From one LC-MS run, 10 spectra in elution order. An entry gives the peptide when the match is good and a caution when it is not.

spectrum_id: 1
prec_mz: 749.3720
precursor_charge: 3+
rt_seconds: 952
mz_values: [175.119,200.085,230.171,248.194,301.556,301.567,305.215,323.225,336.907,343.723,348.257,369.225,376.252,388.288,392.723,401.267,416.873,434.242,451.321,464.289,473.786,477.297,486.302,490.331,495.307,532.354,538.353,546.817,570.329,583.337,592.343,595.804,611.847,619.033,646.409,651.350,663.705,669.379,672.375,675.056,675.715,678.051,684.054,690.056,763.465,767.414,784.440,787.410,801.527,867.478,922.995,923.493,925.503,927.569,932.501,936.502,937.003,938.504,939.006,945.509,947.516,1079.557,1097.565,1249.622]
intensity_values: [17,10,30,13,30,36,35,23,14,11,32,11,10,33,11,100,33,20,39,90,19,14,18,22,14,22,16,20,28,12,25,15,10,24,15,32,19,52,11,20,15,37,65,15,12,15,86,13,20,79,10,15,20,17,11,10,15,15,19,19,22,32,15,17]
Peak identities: y1 +K(+304.21) 451.321, y4 +PPR 801.527, y4++ 401.267, b1 +(+304.21)-A 376.252, b2 +R 532.354, b4 +HD 784.440, b4++ 392.723, y6-H3PO4++ 486.302, y8-H3PO4++ 592.343, b4-NH3 767.414, b5-H3PO4 867.478, b5-H3PO4++ 434.242, b7-H3PO4 1079.557, a1 348.257, tag ion 305.215
Peptide call: (+304.21)-ARHDT(+79.97)PDTS(+79.97)PPRK(+304.21) - fairly high, 90%; else (+304.21)-ARHDT(+79.97)PDT(+79.97)SPPRK(+304.21) - very low, 10%
Elemental formula: C77[13C]14H152N24[15N]4O33P2; Calculated monoisotopic mass: 2245.0903 Da

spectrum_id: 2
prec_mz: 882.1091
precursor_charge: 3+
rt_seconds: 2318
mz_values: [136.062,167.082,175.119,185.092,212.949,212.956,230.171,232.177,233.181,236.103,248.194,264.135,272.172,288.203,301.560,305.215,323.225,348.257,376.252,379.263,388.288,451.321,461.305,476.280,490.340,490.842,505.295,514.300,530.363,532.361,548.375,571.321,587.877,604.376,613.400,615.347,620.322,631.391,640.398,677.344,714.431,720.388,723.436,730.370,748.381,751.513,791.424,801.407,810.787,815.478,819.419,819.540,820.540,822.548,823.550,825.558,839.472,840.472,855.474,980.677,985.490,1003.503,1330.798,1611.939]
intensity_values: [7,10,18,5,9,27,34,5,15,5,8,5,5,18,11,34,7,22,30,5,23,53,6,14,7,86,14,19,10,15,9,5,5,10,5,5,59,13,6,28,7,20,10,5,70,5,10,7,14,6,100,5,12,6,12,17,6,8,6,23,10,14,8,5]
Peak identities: y1 +K(+304.21) 451.321, y3 +PK(+304.21) 980.677, y3++ 490.842, b1 +(+304.21)-A 376.252, b2 +E 505.295, b3 +D 620.322, b4 +G 677.344, b5 +A 748.381, b6 +A 819.419, b8 +PS 1003.503, y4-H3PO4++ 532.361, y6-H3PO4++ 640.398, b5-H2O 730.370, b6-H2O 801.407, b8-H2O 985.490, a1 348.257, a5 720.388, a6 791.424, internal PS-H2O 167.082, internal PS 185.092, internal PK(+304.21) 530.363, tag ion 305.215
Peptide call: (+304.21)-AEDGAAPSPS(+79.97)SET(+79.97)PK(+304.21)K(+304.21) - medium, 80%; else (+304.21)-AEDGAAPS(+79.97)PSSET(+79.97)PK(+304.21)K(+304.21) - very low, 10%; else (+304.21)-AEDGAAPSPSS(+79.97)ET(+79.97)PK(+304.21)K(+304.21) - very low, 5%

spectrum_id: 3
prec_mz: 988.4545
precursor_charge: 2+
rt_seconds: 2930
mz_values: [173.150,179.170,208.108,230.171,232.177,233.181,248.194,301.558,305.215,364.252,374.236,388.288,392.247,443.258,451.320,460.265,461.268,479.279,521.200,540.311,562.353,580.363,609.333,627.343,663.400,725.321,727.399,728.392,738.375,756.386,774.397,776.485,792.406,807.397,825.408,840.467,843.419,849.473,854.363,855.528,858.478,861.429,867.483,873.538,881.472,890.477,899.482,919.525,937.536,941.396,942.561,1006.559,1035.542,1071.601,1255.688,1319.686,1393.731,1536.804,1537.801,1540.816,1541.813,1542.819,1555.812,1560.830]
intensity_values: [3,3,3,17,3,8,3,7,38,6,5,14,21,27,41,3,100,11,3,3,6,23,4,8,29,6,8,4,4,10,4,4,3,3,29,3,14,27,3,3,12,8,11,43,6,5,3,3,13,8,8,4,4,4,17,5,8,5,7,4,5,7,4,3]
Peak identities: y1 +K(+304.21) 451.320, y2 +E 580.363, y3 +M(+15.99) 727.399, y5 +PL 937.536, b1 +(+304.21)-S 392.247, y2-H2O 562.353, y3-CH4SO 663.400, y4-CH4SO 776.485, y5-CH4SO 873.538, y5-H2O 919.525, y5-H2O++ 460.265, y6-H3PO4 1006.559, y9-H3PO4 1319.686, b2-H3PO4 461.268, b4-H2O 725.321, b5-H3PO4 774.397, b5-H2O 854.363, b6-H3PO4 941.396, a1 364.252, tag ion 305.215
Peptide call: (+304.21)-SS(+79.97)PSES(+79.97)PLM(+15.99)EK(+304.21) - fairly high, 95%
Elemental formula: C65[13C]14H134N14[15N]4O33P2S; Calculated monoisotopic mass: 1974.8908 Da

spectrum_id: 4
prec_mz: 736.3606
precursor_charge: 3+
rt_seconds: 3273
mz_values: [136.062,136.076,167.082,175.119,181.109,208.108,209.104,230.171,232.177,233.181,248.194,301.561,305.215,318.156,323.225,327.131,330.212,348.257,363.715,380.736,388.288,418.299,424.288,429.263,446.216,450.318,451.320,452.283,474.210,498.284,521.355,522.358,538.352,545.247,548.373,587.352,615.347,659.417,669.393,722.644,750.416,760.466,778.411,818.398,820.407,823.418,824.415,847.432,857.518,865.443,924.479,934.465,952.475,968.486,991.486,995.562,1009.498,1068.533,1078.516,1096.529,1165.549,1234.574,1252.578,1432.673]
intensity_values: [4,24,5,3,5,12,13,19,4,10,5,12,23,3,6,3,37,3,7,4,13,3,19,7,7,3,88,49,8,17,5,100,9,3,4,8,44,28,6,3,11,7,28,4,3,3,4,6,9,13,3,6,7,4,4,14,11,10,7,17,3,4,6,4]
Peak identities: y1 +K(+304.21) 451.320, y2 +A 522.358, y3 +H 659.417, y3++ 330.212, y4 +T 760.466, y4++ 380.736, y5 +P 857.518, y5++ 429.263, b1 +(+304.21)-F 452.283, b2 +Y 615.347, b3 +Y 778.411, b4 +S 865.443, b5 +S 952.475, b6 +G 1009.498, b7 +S 1096.529, b4-H2O 847.432, b5-H2O 934.465, b6-H2O 991.486, b7-H2O 1078.516, b8-H2O 1165.549, b9-H3PO4 1252.578, a1 424.288, a2 587.352, a3 750.416, a5 924.479, a7 1068.533, internal HA-CO 181.109, internal HA 209.104, Imm-Y 136.076, tag ion 305.215
Peptide call: (+304.21)-FYYSSGSSS(+79.97)PTHAK(+304.21) - medium, 75%; else (+304.21)-FYYSSGSS(+79.97)SPTHAK(+304.21) - very low, 15%; else (+304.21)-FYYSSGS(+79.97)SSPTHAK(+304.21) - very low, 10%

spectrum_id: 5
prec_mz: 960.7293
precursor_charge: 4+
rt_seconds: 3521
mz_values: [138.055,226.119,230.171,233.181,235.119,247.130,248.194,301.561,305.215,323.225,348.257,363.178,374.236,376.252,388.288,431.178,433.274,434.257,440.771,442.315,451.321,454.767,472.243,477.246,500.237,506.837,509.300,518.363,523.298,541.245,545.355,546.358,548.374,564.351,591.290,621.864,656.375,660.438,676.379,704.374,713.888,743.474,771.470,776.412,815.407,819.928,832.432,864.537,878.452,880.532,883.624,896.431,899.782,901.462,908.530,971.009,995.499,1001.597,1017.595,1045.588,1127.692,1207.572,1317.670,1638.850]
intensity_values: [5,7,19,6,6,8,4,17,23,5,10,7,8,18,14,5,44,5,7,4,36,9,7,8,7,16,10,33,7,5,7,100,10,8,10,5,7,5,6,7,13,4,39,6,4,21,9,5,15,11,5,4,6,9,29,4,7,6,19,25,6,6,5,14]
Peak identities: y1 +K(+304.21) 451.321, y2 +K(+304.21) 883.624, y2++ 442.315, y3++ +E 506.837, y4 +D 1127.692, y4++ 564.351, y5++ +D 621.864, b1 +(+304.21)-A 376.252, b2 +G 433.274, b3 +I 546.358, b5 +PQ 771.470, b6 +H 908.530, b6++ 454.767, b7 +H 1045.588, b7++ 523.298, b15++ 971.009, y6-H3PO4++ 656.375, y7-H3PO4++ 713.888, y9-H3PO4 1638.850, y9-H3PO4++ 819.928, y10-H3PO4++ 901.462, b19-NH3++ 1207.572, a1 348.257, a3 518.363, a5 743.474, a6 880.532, a7 1017.595, internal PQ 226.119, internal HP 235.119, internal PQH 363.178, internal PQHH 500.237, internal PPM(+15.99)AQ 541.245, tag ion 305.215
Peptide call: (+304.21)-AGIPQHHPPM(+15.99)AQNLQYPDDS(+79.97)DDEK(+304.21)K(+304.21) - high, 99%
Elemental formula: C145[13C]21H259N38[15N]6O55PS; Calculated monoisotopic mass: 3838.8807 Da

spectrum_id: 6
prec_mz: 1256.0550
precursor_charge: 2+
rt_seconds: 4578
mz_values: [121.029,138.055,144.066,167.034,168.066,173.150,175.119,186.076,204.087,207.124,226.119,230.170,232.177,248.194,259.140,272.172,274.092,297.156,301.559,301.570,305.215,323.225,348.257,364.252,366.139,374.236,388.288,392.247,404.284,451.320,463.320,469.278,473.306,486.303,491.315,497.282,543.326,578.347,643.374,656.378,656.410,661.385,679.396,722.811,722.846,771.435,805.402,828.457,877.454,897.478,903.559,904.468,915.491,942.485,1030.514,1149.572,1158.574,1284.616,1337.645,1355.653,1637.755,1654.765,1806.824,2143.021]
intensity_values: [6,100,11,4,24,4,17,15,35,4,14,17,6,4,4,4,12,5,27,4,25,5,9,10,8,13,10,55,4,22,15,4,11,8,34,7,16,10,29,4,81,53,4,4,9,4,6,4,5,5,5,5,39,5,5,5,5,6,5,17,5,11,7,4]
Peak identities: y1 +R 175.119, y4 +PLT 486.303, y5 +G 543.326, y6 +L 656.410, y7 +D 771.435, y8 +G 828.457, y9 +S 915.491, y10 +D 1030.514, y11 +Q 1158.574, b1 +(+304.21)-S 392.247, b2 +V 491.315, b3 +S 578.347, y2-NH3 259.140, y4-NH3 469.278, y9-H2O 897.478, y13-H3PO4 1284.616, y14-H3PO4 1355.653, y17-H3PO4 1654.765, b2-H2O 473.306, b4-H3PO4 661.385, a1 364.252, a2 463.320, tag ion 305.215
Peptide call: (+304.21)-SVST(+79.97)PSDAGS(+79.97)QDSGDLGPLTR - medium, 65%; else (+304.21)-SVSTPS(+79.97)DAGS(+79.97)QDSGDLGPLTR - very low, 35%

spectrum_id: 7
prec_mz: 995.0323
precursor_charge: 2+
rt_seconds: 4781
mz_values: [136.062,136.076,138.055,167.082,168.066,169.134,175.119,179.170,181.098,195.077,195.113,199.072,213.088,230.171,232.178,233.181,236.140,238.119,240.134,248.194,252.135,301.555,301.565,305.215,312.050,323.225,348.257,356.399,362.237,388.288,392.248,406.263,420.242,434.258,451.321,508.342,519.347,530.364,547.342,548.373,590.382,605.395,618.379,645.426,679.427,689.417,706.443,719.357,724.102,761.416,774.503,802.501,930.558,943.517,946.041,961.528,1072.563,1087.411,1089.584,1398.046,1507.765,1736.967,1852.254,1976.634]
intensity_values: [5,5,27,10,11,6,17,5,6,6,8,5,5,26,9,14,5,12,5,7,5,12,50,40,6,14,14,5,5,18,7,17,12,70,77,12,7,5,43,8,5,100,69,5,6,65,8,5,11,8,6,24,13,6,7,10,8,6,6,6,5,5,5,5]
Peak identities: y1 +K(+304.21) 451.321, y2 +G 508.342, y3 +P 605.395, y4 +T 706.443, b1 +(+304.21)-E 434.258, b2 +L 547.342, b3 +A 618.379, b4 +A 689.417, b5 +L 802.501, b6 +Q 930.558, y7-H3PO4 961.528, y8-H3PO4 1089.584, a1 406.263, a2 519.347, a3 590.382, a5 774.503, prec-H3PO4++ 946.041, tag ion 305.215
Peptide call: (+304.21)-ELAALQGS(+79.97)ETPGK(+304.21) - fairly high, 95%; else (+304.21)-ELAALQGSET(+79.97)PGK(+304.21) - very low, 5%
Elemental formula: C71[13C]14H144N17[15N]4O30P; Calculated monoisotopic mass: 1988.0477 Da

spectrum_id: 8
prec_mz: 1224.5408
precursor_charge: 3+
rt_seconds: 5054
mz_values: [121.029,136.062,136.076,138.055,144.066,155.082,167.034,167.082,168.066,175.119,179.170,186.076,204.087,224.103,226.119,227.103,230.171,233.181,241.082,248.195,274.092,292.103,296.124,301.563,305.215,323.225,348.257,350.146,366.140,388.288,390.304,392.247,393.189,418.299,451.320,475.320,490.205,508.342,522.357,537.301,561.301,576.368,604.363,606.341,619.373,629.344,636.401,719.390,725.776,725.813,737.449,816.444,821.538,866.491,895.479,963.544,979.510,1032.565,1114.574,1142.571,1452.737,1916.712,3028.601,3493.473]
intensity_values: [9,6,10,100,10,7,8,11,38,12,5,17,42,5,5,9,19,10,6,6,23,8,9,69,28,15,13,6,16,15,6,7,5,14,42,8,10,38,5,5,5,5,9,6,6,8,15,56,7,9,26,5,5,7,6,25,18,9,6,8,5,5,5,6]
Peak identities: y1 +K(+304.21) 451.320, y2 +G 508.342, y3 +Q 636.401, y4 +T 737.449, y5 +E 866.491, y6 +P 963.544, b1 +(+304.21)-L 418.299, b2 +G 475.320, b3 +E 604.363, b4 +D 719.390, b5 +P 816.444, b6 +Y 979.510, b7 +Y 1142.571, y3-NH3 619.373, y7-H3PO4 1032.565, y10-H3PO4++ 629.344, a1 390.304, a3 576.368, a7 1114.574, internal PGA 226.119, Imm-Y 136.076, tag ion 305.215
Peptide call: (+304.21)-LGEDPYYT(+79.97)ENGGGQGYSSGPGAS(+79.97)PETQGK(+304.21) - very low, 35%; else (+304.21)-LGEDPYYTENGGGQGYSS(+79.97)GPGAS(+79.97)PETQGK(+304.21) - very low, 25%; else (+304.21)-LGEDPYYTENGGGQGYS(+79.97)SGPGAS(+79.97)PETQGK(+304.21) - very low, 25%; else (+304.21)-LGEDPYYTENGGGQGY(+79.97)SSGPGAS(+79.97)PETQGK(+304.21) - very low, 10%

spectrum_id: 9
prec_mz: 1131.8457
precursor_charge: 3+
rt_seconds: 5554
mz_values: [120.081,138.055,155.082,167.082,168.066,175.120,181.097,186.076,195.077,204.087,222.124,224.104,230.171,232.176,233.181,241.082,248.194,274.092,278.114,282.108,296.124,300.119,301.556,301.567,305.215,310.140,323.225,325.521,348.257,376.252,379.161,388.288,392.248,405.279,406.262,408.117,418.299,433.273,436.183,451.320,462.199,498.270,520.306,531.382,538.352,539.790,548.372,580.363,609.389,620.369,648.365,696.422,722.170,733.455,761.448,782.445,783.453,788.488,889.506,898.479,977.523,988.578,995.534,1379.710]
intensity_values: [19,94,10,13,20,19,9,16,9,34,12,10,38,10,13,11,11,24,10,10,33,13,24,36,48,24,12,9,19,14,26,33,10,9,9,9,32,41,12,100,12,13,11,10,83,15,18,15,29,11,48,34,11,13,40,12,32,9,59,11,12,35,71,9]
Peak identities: y1 +K(+304.21) 451.320, y2 +S 538.352, y3 +A 609.389, y4 +S 696.422, y5 +S 783.453, y6 +D 898.479, y7 +P 995.534, y7++ 498.270, b1 +(+304.21)-Q 433.273, b2 +S 520.306, b3 +Q 648.365, b4 +I 761.448, b5 +Q 889.506, b6 +V 988.578, b9 +FED 1379.710, y7-H2O 977.523, y8-H3PO4++ 539.790, a1 405.279, a3 620.369, a4 733.455, internal PDS-H2O 282.108, internal PDS 300.119, internal PET(+79.97) 408.117, Imm-F 120.081, tag ion 305.215
Peptide call: (+304.21)-QSQIQVFEDGADTTS(+79.97)PET(+79.97)PDSSASK(+304.21) - low, 60%; else (+304.21)-QSQIQVFEDGADT(+79.97)TSPET(+79.97)PDSSASK(+304.21) - very low, 15%; else (+304.21)-QSQIQVFEDGADTT(+79.97)SPET(+79.97)PDSSASK(+304.21) - very low, 15%

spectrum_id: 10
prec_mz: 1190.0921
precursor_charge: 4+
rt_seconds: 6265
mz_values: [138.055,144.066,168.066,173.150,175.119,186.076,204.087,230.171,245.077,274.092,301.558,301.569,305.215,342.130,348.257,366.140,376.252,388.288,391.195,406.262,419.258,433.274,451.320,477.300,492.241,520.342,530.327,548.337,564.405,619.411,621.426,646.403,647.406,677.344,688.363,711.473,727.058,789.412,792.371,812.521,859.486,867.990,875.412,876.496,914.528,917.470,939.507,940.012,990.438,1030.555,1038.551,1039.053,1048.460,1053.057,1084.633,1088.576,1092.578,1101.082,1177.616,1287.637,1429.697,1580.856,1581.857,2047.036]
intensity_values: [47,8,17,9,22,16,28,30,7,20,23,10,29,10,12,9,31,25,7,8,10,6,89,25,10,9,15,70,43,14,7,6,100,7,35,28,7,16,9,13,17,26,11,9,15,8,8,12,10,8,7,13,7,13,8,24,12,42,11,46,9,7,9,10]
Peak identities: y1 +R 175.119, y3 +SE 391.195, y4 +T 492.241, y6 +PV 688.363, y7 +T 789.412, y8 +Q 917.470, y9 +L 1030.555, y16++ 1053.057, b1 +[+304.2071]-A 376.252, b2 +T 477.300, b3 +A 548.337, b4 +V 647.406, b6 +PD 859.486, y17-H2O++ 1092.578, b3-H2O 530.327, b14-H3PO4++ 1039.053, a1 348.257, a3 520.342, a4 619.411, internal PED 342.130, internal PPEGTK[+304.2071] 914.528, tag ion 305.215
Peptide call: [+304.2071]-ATAVPDS[+79.9663]LC[+58.0055]K[+304.2071]TPEDIST[+79.9663]PPEGTK[+304.2071]PC[+58.0055]LQTPVTSER - low, 40%; else [+304.2071]-ATAVPDS[+79.9663]LC[+58.0055]K[+304.2071]TPEDIS[+79.9663]TPPEGTK[+304.2071]PC[+58.0055]LQTPVTSER - very low, 15%; else [+304.2071]-ATAVPDSLC[+58.0055]K[+304.2071]T[+79.9663]PEDIST[+79.9663]PPEGTK[+304.2071]PC[+58.0055]LQTPVTSER - very low, 15%; else [+304.2071]-ATAVPDS[+79.9663]LC[+58.0055]K[+304.2071]T[+79.9663]PEDISTPPEGTK[+304.2071]PC[+58.0055]LQTPVTSER - very low, 10%

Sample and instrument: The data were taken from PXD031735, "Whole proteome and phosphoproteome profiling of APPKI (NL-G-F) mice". Sample from Mus musculus. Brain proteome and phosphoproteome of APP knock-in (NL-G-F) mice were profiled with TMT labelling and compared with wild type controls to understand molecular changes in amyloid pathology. Sample details: material: brain. Digestion protease: trypsin. Fragment spectra were generated by HCD and measured on Q Exactive HF.